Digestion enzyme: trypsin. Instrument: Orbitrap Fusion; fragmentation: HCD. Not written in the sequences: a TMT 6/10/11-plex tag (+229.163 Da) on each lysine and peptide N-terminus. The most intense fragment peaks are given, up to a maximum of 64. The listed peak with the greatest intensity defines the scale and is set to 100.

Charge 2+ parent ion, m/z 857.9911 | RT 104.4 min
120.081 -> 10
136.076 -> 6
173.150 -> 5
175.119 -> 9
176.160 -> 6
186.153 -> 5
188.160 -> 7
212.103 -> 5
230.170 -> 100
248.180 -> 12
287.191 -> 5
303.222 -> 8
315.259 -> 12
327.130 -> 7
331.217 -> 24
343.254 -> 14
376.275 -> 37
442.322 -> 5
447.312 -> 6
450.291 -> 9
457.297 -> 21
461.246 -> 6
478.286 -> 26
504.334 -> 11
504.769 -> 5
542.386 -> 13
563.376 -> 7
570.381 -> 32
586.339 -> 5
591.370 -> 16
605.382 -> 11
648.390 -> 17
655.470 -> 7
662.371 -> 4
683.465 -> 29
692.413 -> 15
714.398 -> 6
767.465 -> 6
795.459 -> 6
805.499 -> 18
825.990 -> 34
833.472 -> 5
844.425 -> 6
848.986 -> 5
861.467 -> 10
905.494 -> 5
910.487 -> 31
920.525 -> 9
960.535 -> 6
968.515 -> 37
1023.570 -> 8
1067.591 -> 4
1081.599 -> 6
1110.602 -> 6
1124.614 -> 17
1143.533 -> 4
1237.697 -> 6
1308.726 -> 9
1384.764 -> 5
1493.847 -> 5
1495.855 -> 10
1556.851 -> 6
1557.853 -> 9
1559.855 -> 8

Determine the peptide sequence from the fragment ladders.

The uncharged mass of the precursor at m/z 857.9911 (2+) is 1713.968 Da.

Beginning at water plus a proton (19.018), read the y ions from the C-terminus:
y1 376.275: +357.257 = K(+229.16)
y2 504.334: +128.059 = Q
y3 605.382: +101.048 = T
y4 692.413: +87.031 = S
y5 805.499: +113.086 = L/I
y6 920.525: +115.026 = D
y7 1067.591: +147.066 = F
y8 1124.614: +57.023 = G
y9 1237.697: +113.083 = L/I
y10 1384.764: +147.067 = F
Beyond the last y ion, up to the whole peptide (MH+): 330.21 = T with the terminal +229.16

b ions read from the N-terminal end; the starting point is a proton (1.007):
b1 331.217: +330.210 = T with the terminal +229.16
b2 478.286: +147.069 = F
b3 591.370: +113.084 = L/I
b4 648.390: +57.020 = G
b5 795.459: +147.069 = F
b6 910.487: +115.028 = D
b7 1023.570: +113.083 = L/I
b8 1110.602: +87.032 = S
Final b -> MH+ less water: 586.36 = a gap, not read here

The peptide that matches is TFLGFDLSTQK, with a calculated mass of 1713.971 Da. Caveat: nothing in these steps tells L from I.

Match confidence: secure, 99%
Fragment annotation:
  376.275 y1
  504.334 y2
  605.382 y3
  692.413 y4
  805.499 y5
  920.525 y6
  1067.591 y7
  1124.614 y8
  1237.697 y9
  1384.764 y10
  331.217 b1
  478.286 b2
  591.370 b3
  648.390 b4
  795.459 b5
  910.487 b6
  1023.570 b7
  1110.602 b8
  303.222 a1
  450.291 a2
  563.376 a3
  767.465 a5
  848.986 parent-H2O(2+)
  120.081 immonium F
  230.170 intact tag